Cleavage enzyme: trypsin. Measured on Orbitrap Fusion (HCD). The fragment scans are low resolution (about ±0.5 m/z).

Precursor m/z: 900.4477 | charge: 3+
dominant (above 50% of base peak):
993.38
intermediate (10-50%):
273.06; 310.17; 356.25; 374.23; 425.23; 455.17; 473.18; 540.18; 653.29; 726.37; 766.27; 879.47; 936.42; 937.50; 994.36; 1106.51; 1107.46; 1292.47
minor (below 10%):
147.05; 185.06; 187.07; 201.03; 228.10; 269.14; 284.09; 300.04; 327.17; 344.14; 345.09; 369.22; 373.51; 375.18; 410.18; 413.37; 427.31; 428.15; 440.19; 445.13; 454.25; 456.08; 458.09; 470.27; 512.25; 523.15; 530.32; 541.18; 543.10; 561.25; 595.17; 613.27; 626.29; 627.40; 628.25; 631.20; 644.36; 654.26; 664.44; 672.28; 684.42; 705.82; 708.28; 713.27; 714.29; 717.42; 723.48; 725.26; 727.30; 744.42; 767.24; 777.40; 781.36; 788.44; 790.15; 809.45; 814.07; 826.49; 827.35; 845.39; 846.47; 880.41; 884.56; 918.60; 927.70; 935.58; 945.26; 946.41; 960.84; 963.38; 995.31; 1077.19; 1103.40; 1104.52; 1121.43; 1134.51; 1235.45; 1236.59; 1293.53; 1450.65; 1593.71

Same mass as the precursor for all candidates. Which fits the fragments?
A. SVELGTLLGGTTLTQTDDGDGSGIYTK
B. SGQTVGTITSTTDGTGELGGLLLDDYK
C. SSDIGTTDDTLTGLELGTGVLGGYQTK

SGQTVGTITSTTDGTGELGGLLLDDYK, labeled B.

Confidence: 99%
Assignments: 147.05 = y1+; 273.06 = b3+; 310.17 = y2+; 356.25 = b4-H2O+; 374.23 = b4+; 375.18 = b4+ M+1; 425.23 = y3+; 455.17 = b5-H2O+; 456.08 = b5-H2O+ M+1; 473.18 = b5+; 512.25 = b6-H2O+; 523.15 = y4-NH3+; 530.32 = b6+; 540.18 = y4+; 541.18 = y4+ M+1; 613.27 = b7-H2O+; 631.20 = b7+; 653.29 = y5+; 654.26 = y5+ M+1; 726.37 = b8-H2O+ or y14++; 744.42 = b8+; 766.27 = y6+; 767.24 = y6+ M+1; 827.35 = b9-H2O+; 845.39 = b9+; 846.47 = b9+ M+1; 879.47 = y7+; 880.41 = y7+ M+1; 884.56 = y17++; 936.42 = y8+; 937.50 = y8+ M+1; 993.38 = y9+; 994.36 = y9+ M+1; 1106.51 = y10+; 1107.46 = y10+ M+1; 1134.51 = b12+; 1292.47 = y12+; 1293.53 = y12+ M+1; 1450.65 = y14+; 1593.71 = b17+